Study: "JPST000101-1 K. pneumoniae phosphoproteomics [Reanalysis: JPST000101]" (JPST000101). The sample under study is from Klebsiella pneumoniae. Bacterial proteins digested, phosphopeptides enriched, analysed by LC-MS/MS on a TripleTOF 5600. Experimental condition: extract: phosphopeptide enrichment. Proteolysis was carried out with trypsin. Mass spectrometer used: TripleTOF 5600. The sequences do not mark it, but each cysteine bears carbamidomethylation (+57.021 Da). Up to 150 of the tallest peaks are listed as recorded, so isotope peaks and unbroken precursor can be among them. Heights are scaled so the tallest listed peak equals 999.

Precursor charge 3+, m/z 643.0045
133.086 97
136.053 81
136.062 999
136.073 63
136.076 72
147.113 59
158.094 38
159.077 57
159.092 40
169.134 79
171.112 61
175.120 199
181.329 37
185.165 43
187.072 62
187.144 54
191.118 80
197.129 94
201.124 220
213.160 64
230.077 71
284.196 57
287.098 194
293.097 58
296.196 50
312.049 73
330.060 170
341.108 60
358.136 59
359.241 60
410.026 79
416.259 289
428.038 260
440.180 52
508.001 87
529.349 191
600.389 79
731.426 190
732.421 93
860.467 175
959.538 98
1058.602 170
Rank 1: DNGAVSEPVVVEMAIGALR (99%)
Mods: none
Formula: C82H139N23O28S
Calculated monoisotopic mass: 1925.9881 Da
Error: +1.9 ppm
Backbone bonds with an ion: 12 of 18
Peak identities: [(158.094, "y1-17"), (175.120, "y1"), (230.077, "b2"), (287.098, "b3"), (296.196, "internal-PVV"), (341.108, "b4-17"), (358.136, "b4"), (359.241, "y3"), (416.259, "y4"), (440.180, "b5-17"), (529.349, "y5"), (600.389, "y6"), (731.426, "y7"), (860.467, "y8"), (959.538, "y9"), (1058.602, "y10")]